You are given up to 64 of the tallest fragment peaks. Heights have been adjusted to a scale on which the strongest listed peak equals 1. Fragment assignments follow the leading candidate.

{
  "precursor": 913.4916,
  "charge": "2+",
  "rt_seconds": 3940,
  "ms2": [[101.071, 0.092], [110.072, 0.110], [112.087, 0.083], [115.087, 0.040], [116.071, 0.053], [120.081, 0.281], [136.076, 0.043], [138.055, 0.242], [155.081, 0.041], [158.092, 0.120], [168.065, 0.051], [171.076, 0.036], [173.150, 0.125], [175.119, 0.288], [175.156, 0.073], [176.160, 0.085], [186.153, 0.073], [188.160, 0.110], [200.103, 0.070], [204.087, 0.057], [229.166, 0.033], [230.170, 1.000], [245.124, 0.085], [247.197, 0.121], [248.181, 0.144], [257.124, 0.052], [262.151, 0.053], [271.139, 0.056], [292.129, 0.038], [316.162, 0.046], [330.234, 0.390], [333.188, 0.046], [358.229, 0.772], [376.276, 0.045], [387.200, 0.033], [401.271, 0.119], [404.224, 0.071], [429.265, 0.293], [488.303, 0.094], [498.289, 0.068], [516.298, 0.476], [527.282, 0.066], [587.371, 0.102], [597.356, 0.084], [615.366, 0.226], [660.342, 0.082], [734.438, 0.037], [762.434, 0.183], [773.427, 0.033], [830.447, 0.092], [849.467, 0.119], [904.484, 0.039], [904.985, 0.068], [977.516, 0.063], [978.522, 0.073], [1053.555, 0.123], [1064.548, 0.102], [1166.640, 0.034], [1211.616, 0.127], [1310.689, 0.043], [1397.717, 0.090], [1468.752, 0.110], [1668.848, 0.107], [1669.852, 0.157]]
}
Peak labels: 230.170: tag ion, 358.229: b1+, 516.298: b3+, 330.234: a1+, 429.265: b2+, 175.119: y1+, 120.081: F immonium, 615.366: b4+, 762.434: b5+, 1211.616: y12+, 1053.555: b8+, 158.092: y1-NH3+, 401.271: a2+, 849.467: b6+, 1468.752: y15+, 1064.548: y11+, 587.371: a4+, 488.303: a3+, 101.071: Q immonium, 830.447: y9+, 1397.717: y14+, 245.124: y2-NH3+, 597.356: b4-H2O+, 112.087: R-NH3 immonium, 660.342: y7+, 978.522: b7-H2O+, 404.224: y4+, 200.103: int. AQ, 904.985: prec-NH3++, 498.289: b3-H2O+, 977.516: y10+, 271.139: int. AQA, 262.151: y2+, 257.124: int. GAQ, 333.188: y3+, 316.162: y3-NH3+, 1310.689: y13+, 904.484: prec-H2O++, 292.129: int. SFG, 734.438: a5+, 1166.640: b9+, 387.200: y4-NH3+, 773.427: y8+
Leading candidate: [TMT6plex]-QASVFSFGLGAQAASR (99%)
Modifications: a TMT 6/10/11-plex tag on the N-terminus
Elemental formula: C78[13C]4H129N22[15N]O24
Calculated monoisotopic mass: 1824.9685 Da
Bond coverage: 13 of 15
Organism: Homo sapiens
Order not fixed by the main ion series: G10-Q12

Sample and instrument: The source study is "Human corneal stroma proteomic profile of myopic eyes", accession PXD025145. The sample material stems from Homo sapiens. Cross-sectional case-control study comparing the corneal stroma proteome of eyes with low versus high myopia, using lenticules removed during small incision lenticule extraction surgery. Nine eyes per group were pooled into three mixtures per group, labelled with TMT and analysed together in one multiplex split into fractions; key proteins were validated by PRM. Sample details: run type: fraction series; material: corneal stroma tissue (surgical lenticule); clinical group: myopia; tmt channels: low myopia (3 pools) and high myopia (3 pools); fraction: fraction 14. The digesting enzyme was trypsin. Mass spectrometer: Q Exactive. Fragmentation method: HCD.